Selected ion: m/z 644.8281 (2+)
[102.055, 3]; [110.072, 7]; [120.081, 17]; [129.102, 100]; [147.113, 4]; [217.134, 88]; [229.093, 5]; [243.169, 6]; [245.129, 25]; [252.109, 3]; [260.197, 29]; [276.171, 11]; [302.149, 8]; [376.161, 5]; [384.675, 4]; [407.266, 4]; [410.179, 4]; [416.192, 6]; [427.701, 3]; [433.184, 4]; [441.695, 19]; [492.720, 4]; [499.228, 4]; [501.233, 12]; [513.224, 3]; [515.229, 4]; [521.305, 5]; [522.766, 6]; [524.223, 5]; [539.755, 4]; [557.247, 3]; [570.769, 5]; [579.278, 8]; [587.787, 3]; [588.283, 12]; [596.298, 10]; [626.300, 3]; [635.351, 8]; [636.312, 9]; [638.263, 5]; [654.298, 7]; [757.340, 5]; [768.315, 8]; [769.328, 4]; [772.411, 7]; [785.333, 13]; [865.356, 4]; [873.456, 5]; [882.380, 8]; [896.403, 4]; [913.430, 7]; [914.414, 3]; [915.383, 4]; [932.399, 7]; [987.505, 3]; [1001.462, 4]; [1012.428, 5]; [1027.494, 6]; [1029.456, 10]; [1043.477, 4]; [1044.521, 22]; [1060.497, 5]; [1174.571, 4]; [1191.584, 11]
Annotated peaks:
- a2, 217.134
- y2, 260.197
- b2, 245.129
- y9, 1044.521
- b8^2, 441.695
- immonium F, 120.081
- y10, 1191.584
- int(FK), 276.171
- y10^2, 596.298
- b9, 1029.456
- prec-NH3^2, 636.312
- b10^2, 579.278
- y5, 635.351
- b3, 302.149
- b8, 882.380
- y6, 772.411
- immonium H, 110.072
- b6, 654.298
- y9-NH3, 1027.494
- y2-NH3, 243.169
- b4, 416.192
- y9^2, 522.766
- b9-NH3, 1012.428
- y7, 873.456
- int(NN), 229.093
- b7-NH3^2, 376.161
- b10-NH3^2, 570.769
- y4, 521.305
- b7^2, 384.675
- y3, 407.266
- b8-NH3, 865.356
- a9, 1001.462
- b8-NH3^2, 433.184
- y10-NH3, 1174.571
- int(GNTH), 410.179
- b5-H2O, 499.228
- b9^2, 515.229
- a6, 626.300
- y8, 987.505
- int(HNNF), 513.224
- y10-NH3^2, 587.787
- int(HN), 252.109
Candidate sequences:
#1 PFGNTHNNFKL (very high, 99%)
Modified residues: none | Molecular formula: C59H85N17O16 | Theoretical neutral mass: 1287.6360 Da | Share of listed intensity explained: 65% | Protein: creatine kinase (C7ASM1)

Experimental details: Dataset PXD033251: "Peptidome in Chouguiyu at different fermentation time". Sampled organism(s): Siniperca chuatsi. Sample details: material: fermented fish (Chouguiyu); treatment: spontaneous fermentation; time: 8 days fermentation; extract: peptide extract (0.01 M HCl, ethanol deproteinised). Data were acquired on peptides that had not been treated with a protease. Spectra from Q Exactive HF, fragmentation method HCD.